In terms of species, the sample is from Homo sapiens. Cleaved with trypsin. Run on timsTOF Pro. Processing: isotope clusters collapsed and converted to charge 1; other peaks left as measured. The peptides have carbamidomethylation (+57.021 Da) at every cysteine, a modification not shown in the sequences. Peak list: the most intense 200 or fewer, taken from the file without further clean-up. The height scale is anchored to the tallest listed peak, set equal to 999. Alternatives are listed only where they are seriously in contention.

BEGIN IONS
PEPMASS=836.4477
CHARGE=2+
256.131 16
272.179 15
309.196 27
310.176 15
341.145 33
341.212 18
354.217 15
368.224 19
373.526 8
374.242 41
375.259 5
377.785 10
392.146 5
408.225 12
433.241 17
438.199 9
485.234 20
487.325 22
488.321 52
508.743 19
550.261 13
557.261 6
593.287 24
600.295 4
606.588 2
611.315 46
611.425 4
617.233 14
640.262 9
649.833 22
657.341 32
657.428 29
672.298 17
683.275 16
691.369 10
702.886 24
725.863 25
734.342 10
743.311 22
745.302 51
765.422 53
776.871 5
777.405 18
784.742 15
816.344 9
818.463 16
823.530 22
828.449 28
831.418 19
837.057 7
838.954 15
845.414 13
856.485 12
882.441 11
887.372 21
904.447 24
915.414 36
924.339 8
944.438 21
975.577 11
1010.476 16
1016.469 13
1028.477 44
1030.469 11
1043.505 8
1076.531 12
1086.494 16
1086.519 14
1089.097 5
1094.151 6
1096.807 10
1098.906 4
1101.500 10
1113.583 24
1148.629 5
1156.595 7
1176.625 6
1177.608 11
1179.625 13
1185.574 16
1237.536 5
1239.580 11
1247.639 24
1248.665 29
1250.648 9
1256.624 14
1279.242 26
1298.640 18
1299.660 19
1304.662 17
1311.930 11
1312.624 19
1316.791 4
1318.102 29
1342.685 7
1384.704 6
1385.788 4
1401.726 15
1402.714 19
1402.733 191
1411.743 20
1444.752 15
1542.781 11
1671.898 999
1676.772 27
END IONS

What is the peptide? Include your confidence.
AAKPGAN[Deamidated]STTDAVLLNK
ID confidence: highly likely

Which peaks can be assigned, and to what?
368.224 [b4] | 374.242 [y3] | 408.225 [b5-NH3] | 487.325 [y4] | 593.287 [b13++] | 611.315 [b7] | 649.833 [b14++] | 657.428 [y6] | 765.422 [y15++] | 856.485 [y8-NH3] | 882.441 [b10-H2O] | 1086.494 [b12] | 1176.625 [y11] | 1185.574 [b13] | 1247.639 [y12] | 1298.640 [b14] | 1304.662 [y13] | 1384.704 [y14-NH3] | 1401.726 [y14] | 1411.743 [b15] | 1671.898 [prec]